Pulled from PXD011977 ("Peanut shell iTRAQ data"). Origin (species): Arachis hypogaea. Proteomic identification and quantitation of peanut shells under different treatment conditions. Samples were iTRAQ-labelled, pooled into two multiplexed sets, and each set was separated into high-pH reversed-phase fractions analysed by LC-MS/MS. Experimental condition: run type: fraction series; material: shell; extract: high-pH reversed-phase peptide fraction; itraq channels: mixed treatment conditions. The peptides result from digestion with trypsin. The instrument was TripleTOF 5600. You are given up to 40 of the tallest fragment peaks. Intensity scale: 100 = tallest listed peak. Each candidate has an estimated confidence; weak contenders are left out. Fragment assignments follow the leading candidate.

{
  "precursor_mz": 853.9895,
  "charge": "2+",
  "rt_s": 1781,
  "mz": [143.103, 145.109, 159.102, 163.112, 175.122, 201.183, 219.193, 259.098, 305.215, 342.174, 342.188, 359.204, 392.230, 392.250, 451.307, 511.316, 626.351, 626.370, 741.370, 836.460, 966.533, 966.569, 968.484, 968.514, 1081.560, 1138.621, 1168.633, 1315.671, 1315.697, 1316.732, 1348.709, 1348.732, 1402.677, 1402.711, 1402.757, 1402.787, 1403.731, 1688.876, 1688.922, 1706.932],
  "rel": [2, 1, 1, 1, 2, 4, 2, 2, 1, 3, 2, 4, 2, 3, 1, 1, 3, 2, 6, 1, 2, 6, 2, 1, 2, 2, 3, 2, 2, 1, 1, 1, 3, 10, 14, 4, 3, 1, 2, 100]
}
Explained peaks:
175.122,y1
359.204,y3
626.370,y6
966.569,y9
1168.633,y11
1315.697,y12
392.250,b1
626.351,b3
741.370,b4
968.514,b6
1138.621,b8
1348.732,b10
342.174,y3-NH3
836.460,b5-H2O
511.316,a2
305.215,cleaved tag
Putative peptide: [+304.2054]-SFSDLNLGPIPSR
Est. probability: 0.99
Chemical formula: C69[13C]7H123N20[15N]O23 | Calculated monoisotopic mass: 1705.9306 Da | Mass error: +19.8 ppm | Bonds covered: 9 of 12 | Observed mass: 1705.964 Da